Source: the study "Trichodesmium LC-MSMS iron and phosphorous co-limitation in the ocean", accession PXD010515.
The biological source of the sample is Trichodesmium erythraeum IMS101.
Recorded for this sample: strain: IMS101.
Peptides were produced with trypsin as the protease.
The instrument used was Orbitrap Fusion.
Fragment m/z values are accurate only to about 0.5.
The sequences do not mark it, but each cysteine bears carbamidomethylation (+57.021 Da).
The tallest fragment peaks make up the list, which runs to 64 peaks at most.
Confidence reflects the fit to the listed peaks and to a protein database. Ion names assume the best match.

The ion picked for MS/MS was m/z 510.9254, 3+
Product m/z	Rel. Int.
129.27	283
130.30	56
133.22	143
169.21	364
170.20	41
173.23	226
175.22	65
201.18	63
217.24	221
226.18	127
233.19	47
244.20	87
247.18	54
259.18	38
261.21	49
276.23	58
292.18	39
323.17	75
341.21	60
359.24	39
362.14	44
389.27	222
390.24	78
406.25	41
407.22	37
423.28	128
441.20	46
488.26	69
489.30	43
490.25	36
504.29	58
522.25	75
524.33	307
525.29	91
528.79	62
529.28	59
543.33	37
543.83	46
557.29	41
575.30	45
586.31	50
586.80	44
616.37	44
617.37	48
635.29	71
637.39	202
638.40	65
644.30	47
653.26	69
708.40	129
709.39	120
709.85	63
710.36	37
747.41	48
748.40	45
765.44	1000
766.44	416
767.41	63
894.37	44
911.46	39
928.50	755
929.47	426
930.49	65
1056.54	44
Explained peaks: y1 +R (175.22); y2 +T (276.23); y3 +F (423.28); y4 +T (524.33); y5 +L (637.39); y6 +A (708.40); y7 +G (765.44); y8 +Y (928.50); y9 +K (1056.54); y9 2+ (528.79); b8 (894.37); b9 2+ +L (504.29); y2-NH3 (259.18); y3-NH3 (406.25); y7-H2O (747.41); y8-NH3 (911.46); a2 (217.24); a5 (575.30); y4 iso1 (525.29); y5 iso1 (638.40); y7 iso1 (766.44); y8 iso1 (929.47)
Best candidate: IMDDKYGALTFTR (99%)
Modified residues: none
Elemental formula: C68H107N17O21S
Theoretical neutral mass: 1529.7548 Da
Matched intensity: 56%
Bond coverage: 9 of 12
Order not fixed by the main ion series: I1-D4